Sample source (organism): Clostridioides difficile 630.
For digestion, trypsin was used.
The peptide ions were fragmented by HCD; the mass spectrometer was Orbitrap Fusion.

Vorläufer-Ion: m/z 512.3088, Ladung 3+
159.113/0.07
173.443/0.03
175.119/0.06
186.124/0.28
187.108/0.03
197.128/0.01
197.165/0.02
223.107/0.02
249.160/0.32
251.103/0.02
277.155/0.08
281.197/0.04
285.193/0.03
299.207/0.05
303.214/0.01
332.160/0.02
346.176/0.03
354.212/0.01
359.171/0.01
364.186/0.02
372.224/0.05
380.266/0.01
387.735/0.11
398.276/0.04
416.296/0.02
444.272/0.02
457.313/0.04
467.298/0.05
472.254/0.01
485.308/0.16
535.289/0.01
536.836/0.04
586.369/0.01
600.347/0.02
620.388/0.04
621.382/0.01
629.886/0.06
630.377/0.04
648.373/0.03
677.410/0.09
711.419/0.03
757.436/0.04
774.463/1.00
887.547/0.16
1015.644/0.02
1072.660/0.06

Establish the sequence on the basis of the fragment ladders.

The precursor has m/z 512.3088 and charge 3+, which gives a neutral mass of 1533.905 Da.

y ladder as read from the C-terminus, with water plus a proton (19.018) as the base:
y1 175.119: +156.101 = R
y2 303.214: +128.095 = K
y3 416.296: +113.082 = L/I
y5 620.388: +204.092 = a gap that could be F + G
y6 677.410: +57.022 = G
y7 774.463: +97.053 = P
y8 887.547: +113.084 = L/I
y9 1015.644: +128.097 = K
y10 1072.660: +57.016 = G
Taking the last y ion from MH+ leaves 462.25 = a gap that this step does not resolve

Starting from a proton (1.007), the b series reads from the N-terminus:
b2 277.155: +276.148 = a gap that could be L/I + Y
b3 364.186: +87.031 = S
b ion 648.373: +284.187 = a gap that could be K + R

From b 364.186, y 1072.660 and the neutral mass: 99.07 = V

Sequence with mass gaps: <gap 276.148>SVGKLPG<gap 204.092>LKR. Each L may be isoleucine.

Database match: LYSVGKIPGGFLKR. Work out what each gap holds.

276.148: LY, 276.147 by calculation
204.092: GF, 204.090 by calculation
Peptide mass: 1533.903 Da (calculated).

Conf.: secure
Peaks accounted for: 159.113 is internal-SV-CO, 175.119 is y1, 186.124 is internal-GK, 187.108 is internal-SV, 223.107 is internal-YS-CO, 249.160 is a2, 251.103 is internal-YS, 277.155 is b2, 285.193 is internal-VGK, 299.207 is internal-GKI, 303.214 is y2, 346.176 is b3-H2O, 359.171 is internal-PGGF, 364.186 is b3, 372.224 is b7-H2O++, 387.735 is y7++, 398.276 is internal-VGKI, 416.296 is y3, 444.272 is y8++, 472.254 is internal-PGGFL, 536.836 is y10++, 586.369 is y11++, 600.347 is internal-PGGFLK, 620.388 is y5, 629.886 is y12++, 648.373 is b6, 677.410 is y6, 711.419 is y13++, 757.436 is y7-NH3, 774.463 is y7, 887.547 is y8, 1015.644 is y9, 1072.660 is y10